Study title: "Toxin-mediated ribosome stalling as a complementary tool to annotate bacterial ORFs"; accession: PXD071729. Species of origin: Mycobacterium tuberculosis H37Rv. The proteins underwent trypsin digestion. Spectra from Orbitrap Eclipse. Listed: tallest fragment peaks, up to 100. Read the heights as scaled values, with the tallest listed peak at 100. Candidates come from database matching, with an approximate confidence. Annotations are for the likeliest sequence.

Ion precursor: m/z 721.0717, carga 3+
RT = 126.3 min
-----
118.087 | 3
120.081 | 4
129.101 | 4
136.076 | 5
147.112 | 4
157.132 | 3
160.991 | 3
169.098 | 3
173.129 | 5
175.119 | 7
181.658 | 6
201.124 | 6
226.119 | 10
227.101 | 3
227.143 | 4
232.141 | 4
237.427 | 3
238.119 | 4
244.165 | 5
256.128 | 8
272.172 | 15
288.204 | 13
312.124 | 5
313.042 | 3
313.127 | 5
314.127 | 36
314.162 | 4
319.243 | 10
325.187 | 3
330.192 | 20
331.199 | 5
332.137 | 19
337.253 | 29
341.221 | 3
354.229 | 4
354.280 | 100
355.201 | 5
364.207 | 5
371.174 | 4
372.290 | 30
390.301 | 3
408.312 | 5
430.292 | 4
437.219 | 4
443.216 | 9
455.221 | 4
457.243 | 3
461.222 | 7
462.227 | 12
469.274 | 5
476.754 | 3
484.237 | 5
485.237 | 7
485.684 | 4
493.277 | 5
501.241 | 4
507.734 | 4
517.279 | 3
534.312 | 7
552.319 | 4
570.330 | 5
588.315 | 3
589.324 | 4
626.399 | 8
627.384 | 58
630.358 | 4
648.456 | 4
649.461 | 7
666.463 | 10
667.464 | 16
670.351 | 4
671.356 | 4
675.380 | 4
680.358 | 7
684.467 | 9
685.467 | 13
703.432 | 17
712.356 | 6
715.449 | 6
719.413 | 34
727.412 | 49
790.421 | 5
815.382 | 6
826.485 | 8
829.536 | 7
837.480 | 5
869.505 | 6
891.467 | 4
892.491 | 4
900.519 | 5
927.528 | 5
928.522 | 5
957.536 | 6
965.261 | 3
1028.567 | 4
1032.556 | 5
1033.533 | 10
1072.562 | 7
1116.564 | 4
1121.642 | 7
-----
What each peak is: 175.12 y1 +R, 288.20 y2 +L, 630.36 y6, 727.41 y7 +P, 364.21 y7 2+, 826.49 y8 +V, 927.53 y9 +T, 1028.57 y10 +T, 469.27 b5, 570.33 b6 +T, 837.48 b9 +PIG, 355.20 y7-H2O 2+, 552.32 b6-H2O
Rank 1: IGAQVTPIGPAGATTVPAGVDLR [0.90]
Mass error: +1.4 ppm | Explained intensity: 13% | Cleavages seen: 10 of 22 | Protein match: Protein PafB (pafB, P9WIM1) | Species: Mycobacterium tuberculosis | Neutral mass: 2160.193 Da